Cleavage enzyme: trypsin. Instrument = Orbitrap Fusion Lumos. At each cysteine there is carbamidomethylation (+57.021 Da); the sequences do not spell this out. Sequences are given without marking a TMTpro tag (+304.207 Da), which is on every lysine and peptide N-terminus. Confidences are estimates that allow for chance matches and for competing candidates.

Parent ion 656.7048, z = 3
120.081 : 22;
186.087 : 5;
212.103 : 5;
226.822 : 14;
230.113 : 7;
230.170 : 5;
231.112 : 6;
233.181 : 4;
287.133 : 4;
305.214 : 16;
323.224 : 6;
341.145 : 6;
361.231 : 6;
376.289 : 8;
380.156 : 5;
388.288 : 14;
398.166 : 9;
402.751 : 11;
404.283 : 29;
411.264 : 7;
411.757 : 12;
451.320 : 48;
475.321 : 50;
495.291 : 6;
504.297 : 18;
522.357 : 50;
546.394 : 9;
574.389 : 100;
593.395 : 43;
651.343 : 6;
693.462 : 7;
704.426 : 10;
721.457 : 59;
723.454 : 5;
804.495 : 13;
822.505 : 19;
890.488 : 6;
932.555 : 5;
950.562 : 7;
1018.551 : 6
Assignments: 451.320 [y1 +K], 522.357 [y2 +A], 593.395 [y3 +A], 890.488 [y6 +N[Ammonia-loss]AE], 1018.551 [y8 +GA], 404.283 [b1 +V], 475.321 [b2 +A], 574.389 [b3 +V], 721.457 [b4 +F], 822.505 [b5 +T], 950.562 [b6 +Q], 704.426 [y4-H2O], 804.495 [b5-H2O], 932.555 [b6-H2O], 376.289 [a1], 546.394 [a3], 693.462 [a4], 186.087 [internal-QG], 212.103 [internal-TQ-H2O], 230.113 [internal-TQ], 287.133 [internal-TQG], 120.081 [imm F], 305.214 [tag ion]
Putative IDs:
* VAVFTQGAN[Ammonia-loss]AEAAK	moderate, 70%
* anything else	very low, 30%